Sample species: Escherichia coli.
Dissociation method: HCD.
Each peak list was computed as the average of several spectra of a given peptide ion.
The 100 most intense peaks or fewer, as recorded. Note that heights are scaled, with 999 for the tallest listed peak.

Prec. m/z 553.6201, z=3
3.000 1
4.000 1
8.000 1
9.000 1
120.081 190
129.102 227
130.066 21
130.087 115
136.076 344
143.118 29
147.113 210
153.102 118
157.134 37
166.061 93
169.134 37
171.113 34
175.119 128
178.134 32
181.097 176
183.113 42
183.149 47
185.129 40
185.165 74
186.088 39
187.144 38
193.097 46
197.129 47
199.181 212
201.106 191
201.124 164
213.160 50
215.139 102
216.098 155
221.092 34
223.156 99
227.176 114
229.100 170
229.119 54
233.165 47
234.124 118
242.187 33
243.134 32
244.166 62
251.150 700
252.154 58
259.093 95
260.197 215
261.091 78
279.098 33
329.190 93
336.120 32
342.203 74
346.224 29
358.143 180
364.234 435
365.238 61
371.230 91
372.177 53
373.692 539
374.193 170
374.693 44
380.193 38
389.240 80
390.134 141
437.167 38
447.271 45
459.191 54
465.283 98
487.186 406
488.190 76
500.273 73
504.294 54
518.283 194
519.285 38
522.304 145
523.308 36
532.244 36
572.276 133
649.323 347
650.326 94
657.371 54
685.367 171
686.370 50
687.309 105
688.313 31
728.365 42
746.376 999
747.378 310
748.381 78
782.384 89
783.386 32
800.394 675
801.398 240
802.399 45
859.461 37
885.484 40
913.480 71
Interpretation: LHLTGYDLPMEELK (99%)
Mods: none
Calculated mass: 1657.8385 Da
Share of listed intensity explained: 79%
Backbone bonds with an ion: 12 of 13
From protein: Transketolase 1 (tktA, P27302)
Order not fixed by the main ion series: L1-H2
Peak identities:
746.376 → y6
251.150 → b2
800.394 → b7
373.692 → y6^2
364.234 → b3
487.186 → int PMEE
649.323 → y5
136.076 → Imm-Y
747.378 → y6 M+1
801.398 → b7 M+1
129.102 → y1-18
260.197 → y2
147.113 → y1
518.283 → y4
201.106 → int PM-28
358.143 → int PME
685.367 → b6
374.193 → y6^2 M+1
229.100 → int PM
201.124 → int DL-28
522.304 → b5
390.134 → int MEE
130.087 → y1-17
215.139 → int LT
223.156 → a2
465.283 → b4
259.093 → int EE
650.326 → y5 M+1
371.230 → y3-18
782.384 → b7-18
389.240 → y3
261.091 → int ME
748.381 → y6 M+2
488.190 → int PMEE M+1
500.273 → y4-18
913.480 → b8
365.238 → b3 M+1
252.154 → b2 M+1
657.371 → a6
229.119 → int DL
504.294 → b5-18
372.177 → int EEL
686.370 → b6 M+1
197.129 → int LT-18
193.097 → int GY-28
802.399 → b7 M+2
447.271 → b4-18
374.693 → y6^2 M+2
728.365 → y6-18
885.484 → a8
187.144 → int LT-28
519.285 → y4 M+1
437.167 → int TGYD
859.461 → y7
523.308 → b5 M+1
221.092 → int GY
242.187 → y2-18
279.098 → int YD
336.120 → int GYD
243.134 → int EL
783.386 → b7-18 M+1
346.224 → b3-18